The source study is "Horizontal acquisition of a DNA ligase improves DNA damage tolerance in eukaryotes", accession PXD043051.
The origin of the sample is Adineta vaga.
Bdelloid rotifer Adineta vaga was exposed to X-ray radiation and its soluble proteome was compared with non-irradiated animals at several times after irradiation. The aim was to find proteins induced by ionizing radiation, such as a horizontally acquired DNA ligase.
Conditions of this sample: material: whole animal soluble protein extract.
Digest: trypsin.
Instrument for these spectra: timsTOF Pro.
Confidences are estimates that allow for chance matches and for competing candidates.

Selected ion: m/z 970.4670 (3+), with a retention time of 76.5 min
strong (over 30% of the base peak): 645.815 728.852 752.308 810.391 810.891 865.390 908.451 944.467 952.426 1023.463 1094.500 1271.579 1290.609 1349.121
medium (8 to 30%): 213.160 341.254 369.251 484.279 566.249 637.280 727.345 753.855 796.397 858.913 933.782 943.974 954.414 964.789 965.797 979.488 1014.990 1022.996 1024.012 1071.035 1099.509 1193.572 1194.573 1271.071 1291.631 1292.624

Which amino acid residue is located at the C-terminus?
K, lysine.

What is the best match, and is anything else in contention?
1) IVGVDIDTSHFTGNYPVAASIDACCVNK 99%

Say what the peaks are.
b2 = 213.16 | a4 = 341.25 | b4 = 369.25 | b5 = 484.28 | y5 = 566.25 | y6 = 637.28 | y13++ = 645.82 | y14++ = 727.35 | b14++ = 728.85 | y7 = 752.31 | b15++ = 810.39 | b15++ 13C = 810.89 | b16++ = 858.91 | y8 = 865.39 | b17++ = 908.45 | b18++ = 943.97 | b18++ 13C = 944.47 | y9 = 952.43 | precursor-NH3+++ = 964.79 | b19++ = 979.49 | b20++ = 1023.00 | y10 = 1023.46 | b21-NH3++ = 1071.04 | y11 = 1094.50 | y21++ = 1099.51 | y12 = 1193.57 | y12 13C = 1194.57 | y24++ = 1271.07 | y24++ 13C = 1271.58 | y13 = 1290.61 | y26++ = 1349.12

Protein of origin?
Allantoate amidinohydrolase (BJG266_LOCUS29785, A0A815ABM3, Adineta steineri), residues 88 to 115 (not unique: other genes encoding it, 4).

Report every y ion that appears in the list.
y5, y6, y7, y8, y9, y10, y11, y12, y13, y14, y21, y24 and y26.